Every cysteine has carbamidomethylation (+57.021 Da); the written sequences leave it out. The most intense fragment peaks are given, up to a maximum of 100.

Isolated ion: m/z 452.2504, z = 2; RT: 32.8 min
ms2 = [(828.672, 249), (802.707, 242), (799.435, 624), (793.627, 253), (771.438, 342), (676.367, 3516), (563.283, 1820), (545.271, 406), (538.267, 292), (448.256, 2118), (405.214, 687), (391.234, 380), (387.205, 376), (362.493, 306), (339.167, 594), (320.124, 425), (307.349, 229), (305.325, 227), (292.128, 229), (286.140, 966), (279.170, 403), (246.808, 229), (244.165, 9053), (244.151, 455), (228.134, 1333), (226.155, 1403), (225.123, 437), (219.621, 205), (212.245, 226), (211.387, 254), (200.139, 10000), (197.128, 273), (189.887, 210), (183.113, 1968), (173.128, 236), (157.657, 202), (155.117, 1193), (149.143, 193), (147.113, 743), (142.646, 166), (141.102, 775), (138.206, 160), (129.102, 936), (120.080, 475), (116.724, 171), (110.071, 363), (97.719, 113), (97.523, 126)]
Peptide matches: {"NIIDGFPK": 0.99}
Mods: none | Elemental formula: C42H66N10O12 | Calculated monoisotopic mass: 902.4862 Da | Error: +0.1 ppm | Cleavages seen: 6 of 7 | Source protein: Citrate synthase (Fjoh_0367, A5FN11) | Protein positions: 119-126 | Protein's organism: Flavobacterium johnsoniae | Measured neutral mass: 902.486 Da | Residues whose order the peaks leave open: N1-I2
Fragment matches: 120.080 is imm. F | 129.102 is y1-H2O | 147.113 is y1 | 200.139 is a2 | 226.155 is y2-H2O | 228.134 is b2 | 244.165 is y2 | 286.140 is int(IDG) | 320.124 is int(DGF) | 391.234 is y3 | 448.256 is y4 | 545.271 is y5-H2O | 563.283 is y5 | 676.367 is y6 | 771.438 is y7-H2O

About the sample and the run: Organism(s): Flavobacterium johnsoniae UW101. Recorded for this sample: strain: UW101; extract: SDS-PAGE gel bands, trypsin digest. Digestion of the proteins employed trypsin. Measurements were performed with Orbitrap Fusion Lumos as the instrument.